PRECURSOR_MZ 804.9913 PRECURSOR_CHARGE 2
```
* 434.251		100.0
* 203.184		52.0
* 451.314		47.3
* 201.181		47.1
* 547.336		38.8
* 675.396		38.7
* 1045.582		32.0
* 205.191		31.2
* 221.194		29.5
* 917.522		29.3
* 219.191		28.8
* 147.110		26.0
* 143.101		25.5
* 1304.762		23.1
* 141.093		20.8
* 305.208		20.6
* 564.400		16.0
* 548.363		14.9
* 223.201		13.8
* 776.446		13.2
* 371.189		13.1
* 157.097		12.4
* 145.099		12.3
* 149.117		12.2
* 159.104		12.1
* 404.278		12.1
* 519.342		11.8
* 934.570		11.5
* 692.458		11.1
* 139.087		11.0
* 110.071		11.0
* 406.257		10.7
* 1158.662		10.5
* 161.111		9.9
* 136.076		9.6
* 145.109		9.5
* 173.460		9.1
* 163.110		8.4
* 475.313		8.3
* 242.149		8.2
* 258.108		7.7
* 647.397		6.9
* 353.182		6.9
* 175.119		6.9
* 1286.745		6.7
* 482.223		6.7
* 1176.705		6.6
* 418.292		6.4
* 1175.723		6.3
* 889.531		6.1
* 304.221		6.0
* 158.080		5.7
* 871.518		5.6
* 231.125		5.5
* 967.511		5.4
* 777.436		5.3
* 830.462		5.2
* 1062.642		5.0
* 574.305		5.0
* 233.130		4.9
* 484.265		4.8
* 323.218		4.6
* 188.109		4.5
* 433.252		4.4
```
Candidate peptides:
#1 [+304.2054]-EIQEIQLK[+304.2054] (confidence 75%)
#2 [+304.2054]-ELQEIQLK[+304.2054] (confidence 20%)
These differ only by I and L, which have the same mass.
Ions assigned for the first candidate:
353.18,internal IQE-H2O
371.19,internal IQE
406.26,a1
434.25,b1
451.31,y1
519.34,a2
547.34,b2
564.40,y2
647.40,a3
675.40,b3
692.46,y3
889.53,a5
917.52,b5
1045.58,b6
1062.64,y6
1158.66,b7
1175.72,y7

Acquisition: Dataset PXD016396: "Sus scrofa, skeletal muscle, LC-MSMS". Species sampled: Sus scrofa domesticus. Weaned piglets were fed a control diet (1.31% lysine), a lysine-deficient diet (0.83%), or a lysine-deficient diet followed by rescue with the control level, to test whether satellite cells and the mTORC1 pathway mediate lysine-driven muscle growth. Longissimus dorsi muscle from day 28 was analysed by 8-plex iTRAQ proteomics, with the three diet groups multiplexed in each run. Sample details: run type: fraction series; strain: Duroc x Landrace x Large White crossbred; material: longissimus dorsi skeletal muscle; multiplexed diets: control (1.31% lysine), lysine deficiency (0.83% lysine), lysine rescue, pooled reference; fraction: 12. Cleavage enzyme: trypsin. Which instrument and fragmentation? Orbitrap Fusion and HCD.